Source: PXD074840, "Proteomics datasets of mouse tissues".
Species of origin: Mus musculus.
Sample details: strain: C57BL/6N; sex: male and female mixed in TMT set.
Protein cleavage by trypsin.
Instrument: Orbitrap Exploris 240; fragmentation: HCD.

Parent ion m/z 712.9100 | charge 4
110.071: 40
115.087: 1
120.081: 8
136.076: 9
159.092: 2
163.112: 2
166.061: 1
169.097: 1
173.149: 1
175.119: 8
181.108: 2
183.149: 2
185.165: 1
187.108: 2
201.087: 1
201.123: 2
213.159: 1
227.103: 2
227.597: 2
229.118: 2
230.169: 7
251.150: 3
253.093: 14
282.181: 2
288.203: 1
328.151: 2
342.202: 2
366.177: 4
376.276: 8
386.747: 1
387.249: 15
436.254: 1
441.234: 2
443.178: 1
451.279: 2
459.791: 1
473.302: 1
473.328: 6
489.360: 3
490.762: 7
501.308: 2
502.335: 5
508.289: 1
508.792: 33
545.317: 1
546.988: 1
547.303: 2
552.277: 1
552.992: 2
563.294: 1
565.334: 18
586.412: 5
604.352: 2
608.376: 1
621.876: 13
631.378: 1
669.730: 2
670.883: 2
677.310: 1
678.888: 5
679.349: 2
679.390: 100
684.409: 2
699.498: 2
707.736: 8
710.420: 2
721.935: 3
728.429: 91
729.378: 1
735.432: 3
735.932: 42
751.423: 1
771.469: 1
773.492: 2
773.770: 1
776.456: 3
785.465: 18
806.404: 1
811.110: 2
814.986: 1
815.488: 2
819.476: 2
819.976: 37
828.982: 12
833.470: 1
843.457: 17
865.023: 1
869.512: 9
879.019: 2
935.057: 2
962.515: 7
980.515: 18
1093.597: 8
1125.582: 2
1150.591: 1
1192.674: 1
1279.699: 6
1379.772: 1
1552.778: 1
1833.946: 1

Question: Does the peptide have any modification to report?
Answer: Yes, a TMT 6/10/11-plex tag on the N-terminus and a TMT 6/10/11-plex tag on K2.

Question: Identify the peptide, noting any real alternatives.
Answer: (+229.16)-AK(+229.16)DQDILDLVSVLHDPETLLR (confidence 99%)

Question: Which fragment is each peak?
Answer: {"110.071": "imm H", "169.097": "VS-18 internal", "175.119": "y1", "185.165": "LV-28 internal", "187.108": "VS internal", "201.123": "DI-28 internal", "213.159": "LV internal", "227.103": "PE internal", "229.118": "DI internal", "230.169": "cleaved tag", "251.150": "LH internal", "253.093": "HD internal", "288.203": "y2", "328.151": "PET internal", "342.202": "DIL internal", "366.177": "LHD internal", "387.249": "b3^2", "441.234": "PETL internal", "443.178": "DPET internal", "451.279": "b4^2", "490.762": "y8^2", "502.335": "y4", "508.792": "b5^2", "547.303": "y9^2", "565.334": "b6^2", "621.876": "b7^2", "631.378": "y5", "679.390": "b8^2", "707.736": "b15^3", "710.420": "y6-18", "728.429": "y6", "735.932": "b9^2", "773.492": "b3", "776.456": "b10-18^2", "785.465": "b10^2", "819.976": "b11-18^2", "828.982": "b11^2", "843.457": "y7", "869.512": "b12-18^2", "935.057": "b13^2", "980.515": "y8", "1093.597": "y9", "1192.674": "y10", "1279.699": "y11"}

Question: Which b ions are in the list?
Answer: b3, b4, b5, b6, b7, b8, b9, b10, b11, b13 and b15.

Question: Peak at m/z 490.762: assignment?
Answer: mz=490.762; ion=y8^2; description=the last 8 residues (HDPETLLR), charge 2+

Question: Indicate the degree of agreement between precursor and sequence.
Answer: A theoretical m/z of 712.9101 puts the error at -0.1 ppm.